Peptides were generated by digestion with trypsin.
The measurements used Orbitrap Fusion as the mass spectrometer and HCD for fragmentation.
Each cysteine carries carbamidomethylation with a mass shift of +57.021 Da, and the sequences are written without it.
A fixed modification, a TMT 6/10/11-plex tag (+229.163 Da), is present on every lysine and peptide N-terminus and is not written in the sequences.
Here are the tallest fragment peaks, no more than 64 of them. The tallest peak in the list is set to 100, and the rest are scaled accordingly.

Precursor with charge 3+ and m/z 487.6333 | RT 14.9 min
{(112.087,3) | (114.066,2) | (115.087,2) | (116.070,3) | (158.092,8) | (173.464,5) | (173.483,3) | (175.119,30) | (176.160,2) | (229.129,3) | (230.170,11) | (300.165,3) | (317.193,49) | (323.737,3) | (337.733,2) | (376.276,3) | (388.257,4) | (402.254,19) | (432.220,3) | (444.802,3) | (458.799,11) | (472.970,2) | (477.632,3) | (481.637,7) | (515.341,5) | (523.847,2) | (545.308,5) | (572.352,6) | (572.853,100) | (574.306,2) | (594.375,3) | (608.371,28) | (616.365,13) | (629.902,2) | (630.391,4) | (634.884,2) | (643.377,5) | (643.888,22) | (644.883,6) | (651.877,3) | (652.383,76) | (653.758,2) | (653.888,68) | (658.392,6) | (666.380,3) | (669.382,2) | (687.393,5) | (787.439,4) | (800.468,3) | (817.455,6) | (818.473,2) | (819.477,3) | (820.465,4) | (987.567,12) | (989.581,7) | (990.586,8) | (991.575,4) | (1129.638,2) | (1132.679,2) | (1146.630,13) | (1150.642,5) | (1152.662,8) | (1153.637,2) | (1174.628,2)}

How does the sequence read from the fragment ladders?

Neutral mass 1459.878 Da (precursor m/z 487.6333, 3+).

y ions read from the C-terminal end; the starting point is water plus a proton (19.018):
y1 175.119: +156.101 = R
y3 317.193: +142.074 = a mass that would fit A + A
y4 432.220: +115.027 = D
y5 545.308: +113.088 = L/I
y6 658.392: +113.084 = L/I
y7 787.439: +129.047 = E
Intact peptide (MH+) less the final y ion: 673.45 = a gap, perhaps K(+229.16) + S, after taking off the terminal +229.16

These steps get as far as [673.45 Da]ELLD[142.074 Da]R, leaving the gaps open. I and L are not distinguished.

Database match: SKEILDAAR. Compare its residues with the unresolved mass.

673.45 = (+229.16)-SK(+229.16) (calculated 673.453)
142.074 = AA (calculated 142.074)
Calculated mass 1459.876 Da; observed 1459.878 Da.

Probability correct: 0.98
Fragment assignments:
y1 +R 175.119
y3 +AA 317.193
y4 +D 432.220
y5 +L 545.308
y6 +I 658.392
y7 +E 787.439
b2^2+ +SK 337.733
b3^2+ +E 402.254
b4^2+ +I 458.799
b5^2+ +L 515.341
b6^2+ +D 572.853
b7^2+ +A 608.371
b8^2+ +A 643.888
y1-NH3 158.092
y2-NH3 229.129
y3-NH3 300.165
b8-H2O^2+ 634.884
parent-H2O^3+ 481.637
imm(R-NH3) 112.087
tag ion 230.170